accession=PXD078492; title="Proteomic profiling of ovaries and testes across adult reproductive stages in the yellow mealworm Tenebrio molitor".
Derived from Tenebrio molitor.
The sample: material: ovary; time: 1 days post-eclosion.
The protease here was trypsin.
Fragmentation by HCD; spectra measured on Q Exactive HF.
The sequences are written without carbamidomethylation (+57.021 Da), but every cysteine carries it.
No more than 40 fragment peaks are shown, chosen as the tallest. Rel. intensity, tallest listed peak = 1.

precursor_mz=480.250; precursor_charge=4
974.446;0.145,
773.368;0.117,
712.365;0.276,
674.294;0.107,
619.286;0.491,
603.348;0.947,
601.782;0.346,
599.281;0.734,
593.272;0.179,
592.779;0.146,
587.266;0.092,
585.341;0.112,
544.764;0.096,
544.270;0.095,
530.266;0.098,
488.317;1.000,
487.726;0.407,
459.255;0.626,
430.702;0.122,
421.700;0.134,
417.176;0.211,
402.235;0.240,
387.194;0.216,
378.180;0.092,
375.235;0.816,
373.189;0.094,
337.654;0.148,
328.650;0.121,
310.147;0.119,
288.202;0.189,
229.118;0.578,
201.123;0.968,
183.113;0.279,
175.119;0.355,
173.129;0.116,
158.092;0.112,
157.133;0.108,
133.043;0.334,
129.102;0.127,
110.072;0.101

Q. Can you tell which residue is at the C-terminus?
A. Arginine (R)

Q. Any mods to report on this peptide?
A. No reportable modification.

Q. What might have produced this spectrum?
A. VEPSHQHSVSNIDLSLR
P(correct): 99%

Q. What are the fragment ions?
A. [(175.12, "y1+"), (288.20, "y2+"), (375.24, "y3+"), (488.32, "y4+"), (603.35, "y5+"), (459.26, "y8++"), (229.12, "b2+"), (544.76, "b10++"), (601.78, "b11++"), (544.27, "b15+++"), (158.09, "y1-NH3+"), (585.34, "y5-H2O+"), (592.78, "b11-H2O++"), (593.27, "b11-NH3++"), (201.12, "a2+"), (587.27, "int PSHQH"), (110.07, "immonium H")]

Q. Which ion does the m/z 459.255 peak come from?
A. m/z 459.255 is identified as y8++, representing the last 8 residues (SNIDLSLR), charge 2+.

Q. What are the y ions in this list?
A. y1, y2, y3, y4, y5 and y8.

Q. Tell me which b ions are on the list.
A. b2, b10, b11 and b15.